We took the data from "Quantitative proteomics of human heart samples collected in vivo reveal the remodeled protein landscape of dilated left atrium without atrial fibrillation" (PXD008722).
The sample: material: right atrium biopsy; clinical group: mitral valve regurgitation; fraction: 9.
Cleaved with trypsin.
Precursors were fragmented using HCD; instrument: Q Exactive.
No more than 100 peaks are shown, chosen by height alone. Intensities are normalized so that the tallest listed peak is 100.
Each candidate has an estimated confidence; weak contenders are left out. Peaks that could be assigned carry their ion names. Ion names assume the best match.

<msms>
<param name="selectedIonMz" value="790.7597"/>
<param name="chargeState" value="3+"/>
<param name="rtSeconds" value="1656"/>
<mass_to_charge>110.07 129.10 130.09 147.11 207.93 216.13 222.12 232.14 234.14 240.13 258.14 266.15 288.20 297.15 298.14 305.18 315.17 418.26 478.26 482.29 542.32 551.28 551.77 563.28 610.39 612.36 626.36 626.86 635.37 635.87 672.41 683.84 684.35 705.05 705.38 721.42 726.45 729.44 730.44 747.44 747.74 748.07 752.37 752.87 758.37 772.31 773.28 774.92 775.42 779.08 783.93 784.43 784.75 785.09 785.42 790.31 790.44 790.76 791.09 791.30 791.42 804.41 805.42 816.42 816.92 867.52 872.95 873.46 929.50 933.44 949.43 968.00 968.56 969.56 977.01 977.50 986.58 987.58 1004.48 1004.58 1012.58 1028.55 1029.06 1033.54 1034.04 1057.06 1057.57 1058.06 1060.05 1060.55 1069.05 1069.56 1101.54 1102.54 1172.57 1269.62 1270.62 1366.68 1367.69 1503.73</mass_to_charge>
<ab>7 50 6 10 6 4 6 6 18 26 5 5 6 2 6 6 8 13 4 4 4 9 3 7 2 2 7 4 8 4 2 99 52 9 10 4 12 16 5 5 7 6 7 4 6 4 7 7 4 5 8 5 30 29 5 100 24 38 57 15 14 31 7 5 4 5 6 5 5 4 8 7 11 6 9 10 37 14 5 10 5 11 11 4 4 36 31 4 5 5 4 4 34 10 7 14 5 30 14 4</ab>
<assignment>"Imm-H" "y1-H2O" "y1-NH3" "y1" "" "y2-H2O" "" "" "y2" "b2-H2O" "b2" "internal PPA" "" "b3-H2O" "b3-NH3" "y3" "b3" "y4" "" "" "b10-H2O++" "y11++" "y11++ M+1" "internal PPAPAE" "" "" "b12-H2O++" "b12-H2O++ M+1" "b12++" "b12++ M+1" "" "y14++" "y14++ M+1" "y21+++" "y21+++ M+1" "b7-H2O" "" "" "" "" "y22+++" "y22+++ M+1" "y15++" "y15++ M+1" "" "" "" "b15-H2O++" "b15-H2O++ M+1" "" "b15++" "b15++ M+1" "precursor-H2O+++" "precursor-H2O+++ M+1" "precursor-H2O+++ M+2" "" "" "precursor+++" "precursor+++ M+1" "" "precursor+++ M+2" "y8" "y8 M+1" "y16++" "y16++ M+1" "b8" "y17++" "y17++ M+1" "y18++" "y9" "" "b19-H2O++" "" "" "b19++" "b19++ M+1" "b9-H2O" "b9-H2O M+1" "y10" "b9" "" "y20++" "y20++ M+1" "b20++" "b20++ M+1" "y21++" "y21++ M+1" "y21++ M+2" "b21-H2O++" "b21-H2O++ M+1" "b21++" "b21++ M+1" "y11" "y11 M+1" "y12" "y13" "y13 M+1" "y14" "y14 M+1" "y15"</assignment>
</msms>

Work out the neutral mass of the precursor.
The expression (m/z − 1.00728) × 3 evaluates to 2369.257 Da.

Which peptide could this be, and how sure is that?
EKGPTLLKHPPAPAEPSSDLASK (0.99)